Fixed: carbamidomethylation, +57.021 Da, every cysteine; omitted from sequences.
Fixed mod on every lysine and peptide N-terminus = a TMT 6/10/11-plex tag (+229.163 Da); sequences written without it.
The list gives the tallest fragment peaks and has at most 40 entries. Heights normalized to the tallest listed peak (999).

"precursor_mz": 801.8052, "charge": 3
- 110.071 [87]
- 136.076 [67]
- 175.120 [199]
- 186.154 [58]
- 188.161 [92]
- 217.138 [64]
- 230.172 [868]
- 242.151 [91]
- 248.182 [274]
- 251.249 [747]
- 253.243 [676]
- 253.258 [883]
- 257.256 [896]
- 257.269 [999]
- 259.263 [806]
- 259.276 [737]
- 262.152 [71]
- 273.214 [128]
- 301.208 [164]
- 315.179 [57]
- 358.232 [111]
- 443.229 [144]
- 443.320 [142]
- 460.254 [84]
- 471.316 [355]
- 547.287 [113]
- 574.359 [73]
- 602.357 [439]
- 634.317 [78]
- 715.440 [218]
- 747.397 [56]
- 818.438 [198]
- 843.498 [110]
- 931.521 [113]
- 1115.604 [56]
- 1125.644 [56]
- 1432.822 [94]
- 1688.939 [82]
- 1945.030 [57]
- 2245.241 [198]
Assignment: AGLMIQQSGKIALSSPTSR, very high, 99%
Mods: only the fixed ones | Calculated mass: 2402.3721 Da | Mass error: +9.0 ppm | Explained intensity: 36% | Bonds covered: 16 of 18 | From protein: Vitellinogen open beta-sheet domain-containing protein (MGAL_10B011716, A0A8B6HL13) | Protein positions: 1068-1086 | Organism: Mytilus galloprovincialis | Precursor neutral mass: 2402.394 Da
Marked peaks: 230.172 cleaved tag; 602.357 b4; 471.316 b3; 715.440 b5; 175.120 y1; 818.438 y8; 301.208 b1; 443.229 y4-NH3; 443.320 a3; 273.214 a1; 547.287 y5; 931.521 y9; 358.232 b2; 843.498 b6; 1432.822 y12; 460.254 y4; 1688.939 y14; 634.317 y6; 574.359 a4; 262.152 y2; 747.397 y7; 1115.604 b9

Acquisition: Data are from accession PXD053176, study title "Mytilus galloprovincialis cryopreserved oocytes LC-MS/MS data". The biological source of the sample is Mytilus galloprovincialis. Sample details: material: oocytes; multiplexed conditions: seawater control, DMSO 1.5 M, ethylene glycol 1.5 M, each cryoprotectant with flash freezing or monitored slow freezing; fraction: 8. Proteolytic enzyme: trypsin. Mass spectrometer: LTQ Orbitrap Elite.